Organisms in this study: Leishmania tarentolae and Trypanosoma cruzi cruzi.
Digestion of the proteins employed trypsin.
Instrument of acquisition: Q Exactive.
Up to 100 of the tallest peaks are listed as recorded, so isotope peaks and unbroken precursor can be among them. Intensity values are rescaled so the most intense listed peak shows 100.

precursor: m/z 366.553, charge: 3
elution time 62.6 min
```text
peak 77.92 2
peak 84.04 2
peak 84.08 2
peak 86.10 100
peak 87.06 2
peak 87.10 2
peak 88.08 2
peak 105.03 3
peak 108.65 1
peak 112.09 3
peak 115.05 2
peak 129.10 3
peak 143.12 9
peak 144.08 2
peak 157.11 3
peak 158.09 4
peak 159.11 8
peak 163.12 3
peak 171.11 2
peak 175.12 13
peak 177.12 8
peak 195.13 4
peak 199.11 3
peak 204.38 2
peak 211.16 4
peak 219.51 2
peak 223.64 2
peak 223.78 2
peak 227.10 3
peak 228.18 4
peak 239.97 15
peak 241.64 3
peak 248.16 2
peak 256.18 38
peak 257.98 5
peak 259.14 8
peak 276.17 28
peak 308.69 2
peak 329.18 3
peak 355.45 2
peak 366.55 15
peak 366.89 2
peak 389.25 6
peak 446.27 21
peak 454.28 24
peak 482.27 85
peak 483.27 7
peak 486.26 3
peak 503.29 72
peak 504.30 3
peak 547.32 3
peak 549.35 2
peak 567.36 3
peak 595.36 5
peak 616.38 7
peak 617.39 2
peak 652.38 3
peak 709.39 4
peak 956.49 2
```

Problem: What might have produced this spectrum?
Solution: {"RVPELGGITR": "99%"}

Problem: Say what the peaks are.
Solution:
84.04 immonium E-H2O
86.10 immonium L/I
87.06 internal-GG-CO
87.10 immonium L/I 13C
112.09 immonium R-NH3
115.05 internal-GG
143.12 internal-LG-CO
157.11 y1-H2O
158.09 y1-NH3
171.11 internal-LG
175.12 y1
177.12 b3(2+)
195.13 y3(2+)
199.11 internal-PE-CO
223.64 y4(2+)
227.10 internal-PE
228.18 a2
241.64 b4(2+)
256.18 b2
259.14 y2-NH3
276.17 y2
308.69 y6(2+)
329.18 internal-GGIT
366.55 parent(3+)
366.89 parent(3+) 13C
389.25 y3
446.27 y4
454.28 a4
482.27 b4
483.27 b4 13C
486.26 y5-NH3
503.29 y5
504.30 y5 13C
567.36 a5
595.36 b5
616.38 y6
617.39 y6 13C
652.38 b6
709.39 b7

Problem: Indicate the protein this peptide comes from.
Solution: Uncharacterized protein (C3747_258g29, A0A2V2VLX2, Trypanosoma cruzi), residues 167 to 176 (other genes whose proteins hold it: 1).

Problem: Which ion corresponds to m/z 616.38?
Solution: m/z 616.38 is identified as y6, representing the last 6 residues (LGGITR), charge 1+.